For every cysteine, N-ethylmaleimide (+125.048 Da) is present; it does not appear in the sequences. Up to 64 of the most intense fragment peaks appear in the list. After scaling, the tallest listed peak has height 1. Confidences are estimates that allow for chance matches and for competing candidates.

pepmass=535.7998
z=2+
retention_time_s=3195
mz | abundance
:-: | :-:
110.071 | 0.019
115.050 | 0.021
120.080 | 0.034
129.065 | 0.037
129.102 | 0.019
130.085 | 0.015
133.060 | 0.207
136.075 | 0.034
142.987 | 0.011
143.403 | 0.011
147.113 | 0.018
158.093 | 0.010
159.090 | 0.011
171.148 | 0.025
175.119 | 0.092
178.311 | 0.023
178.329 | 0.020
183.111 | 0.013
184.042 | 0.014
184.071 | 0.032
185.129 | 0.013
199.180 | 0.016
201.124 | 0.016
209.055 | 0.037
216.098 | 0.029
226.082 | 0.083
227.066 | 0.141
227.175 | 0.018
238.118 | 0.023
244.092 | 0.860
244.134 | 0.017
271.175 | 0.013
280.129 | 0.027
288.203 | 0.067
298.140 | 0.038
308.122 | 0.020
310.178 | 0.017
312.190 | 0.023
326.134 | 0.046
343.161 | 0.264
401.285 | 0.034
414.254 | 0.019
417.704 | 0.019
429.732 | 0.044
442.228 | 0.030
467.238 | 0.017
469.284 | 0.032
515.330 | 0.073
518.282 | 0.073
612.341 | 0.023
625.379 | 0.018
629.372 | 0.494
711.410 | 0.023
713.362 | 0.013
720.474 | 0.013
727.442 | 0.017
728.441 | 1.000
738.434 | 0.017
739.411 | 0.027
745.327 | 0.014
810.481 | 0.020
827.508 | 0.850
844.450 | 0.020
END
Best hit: DQVVNNLLR [very strong, 99%]
Modifications: none | Calculated mass: 1069.5880 Da | Explained intensity: 79% | Cleavages seen: 7 of 8 | Order not fixed by the main ion series: D1-Q2
Marked peaks: 158.093 [y1-17]; 175.119 [y1]; 199.180 [int LL-28]; 216.098 [a2]; 226.082 [b2-18]; 227.066 [b2-17]; 227.175 [int LL]; 244.092 [b2]; 271.175 [y2-17]; 288.203 [y2]; 326.134 [b3-17]; 343.161 [b3]; 401.285 [y3]; 414.254 [y7^2]; 442.228 [b4]; 515.330 [y4]; 612.341 [y5-17]; 629.372 [y5]; 711.410 [y6-17]; 728.441 [y6]; 810.481 [y7-17]; 827.508 [y7]

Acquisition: The study's record names Yarrowia lipolytica and Rhodotorula toruloides. Experimental condition: strain: IFO0880; material: cells; method: label-free data-dependent acquisition, Orbitrap Fusion Lumos. The digest was prepared with trypsin. Fragmented using HCD.